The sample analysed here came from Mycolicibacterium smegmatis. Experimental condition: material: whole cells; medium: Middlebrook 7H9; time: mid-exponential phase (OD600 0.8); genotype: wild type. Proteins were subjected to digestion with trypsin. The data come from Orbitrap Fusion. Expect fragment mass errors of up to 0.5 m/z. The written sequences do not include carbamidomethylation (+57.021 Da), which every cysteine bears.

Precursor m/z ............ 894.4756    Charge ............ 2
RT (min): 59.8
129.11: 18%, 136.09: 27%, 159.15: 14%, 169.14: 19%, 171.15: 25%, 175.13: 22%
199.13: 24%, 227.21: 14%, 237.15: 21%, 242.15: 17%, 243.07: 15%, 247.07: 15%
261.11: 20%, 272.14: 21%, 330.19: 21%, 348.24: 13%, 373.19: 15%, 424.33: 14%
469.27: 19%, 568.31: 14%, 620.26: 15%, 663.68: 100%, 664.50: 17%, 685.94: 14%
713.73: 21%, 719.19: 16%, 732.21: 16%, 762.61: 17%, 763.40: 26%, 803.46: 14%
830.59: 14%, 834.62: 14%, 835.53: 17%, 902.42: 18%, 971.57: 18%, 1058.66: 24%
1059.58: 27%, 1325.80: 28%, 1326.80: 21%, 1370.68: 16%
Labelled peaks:
663.68 → y12++
1325.80 → y12
763.40 → y6
1058.66 → y9
175.13 → y1
1326.80 → y12 isotope
272.14 → y2-NH3
237.15 → a2
971.57 → y8
762.61 → y14++
247.07 → b2-H2O
834.62 → y7
Peptide call: YTPTPAVSHAILTFNR
Est. probability: 99%
Modifications: none; Monoisotopic mass: 1786.9366 Da; Precursor mass error: +0.0 ppm; Bonds covered: 7 of 15; Protein match: Phosphoglucomutase, alpha-D-glucose phosphate-specific (pgm, A0QUA6); Precursor neutral mass: 1786.937 Da; Order not shown by the fragments: Y1-T2, P3-T4, P5-V7, I11-N15